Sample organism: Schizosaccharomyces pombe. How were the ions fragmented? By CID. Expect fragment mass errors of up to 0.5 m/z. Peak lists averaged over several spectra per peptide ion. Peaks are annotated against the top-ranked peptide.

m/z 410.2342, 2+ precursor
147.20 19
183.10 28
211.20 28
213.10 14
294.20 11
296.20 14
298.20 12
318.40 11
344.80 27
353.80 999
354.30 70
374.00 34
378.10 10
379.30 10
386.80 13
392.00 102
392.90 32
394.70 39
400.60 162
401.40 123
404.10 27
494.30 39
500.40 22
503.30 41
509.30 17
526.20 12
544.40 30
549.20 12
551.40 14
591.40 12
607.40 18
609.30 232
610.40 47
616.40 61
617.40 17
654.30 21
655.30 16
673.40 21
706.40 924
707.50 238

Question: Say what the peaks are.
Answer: y6²⁺ at 353.80 | y6 at 706.40 | y6 M+1 at 707.50 | y5 at 609.30 | y5 M+1 at 610.40 | y4 at 494.30 | b2 at 211.20 | a2 at 183.10 | y6-H2O²⁺ at 344.80 | b6 at 673.40

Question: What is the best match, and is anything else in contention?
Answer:
1) IPDTVFK (confidence 99%)

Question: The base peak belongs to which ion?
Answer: The ion y6²⁺ accounts for m/z 353.80: the last 6 residues (PDTVFK), charge 2+.

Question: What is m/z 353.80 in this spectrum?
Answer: m/z 353.80: y6²⁺, the last 6 residues (PDTVFK), charge 2+.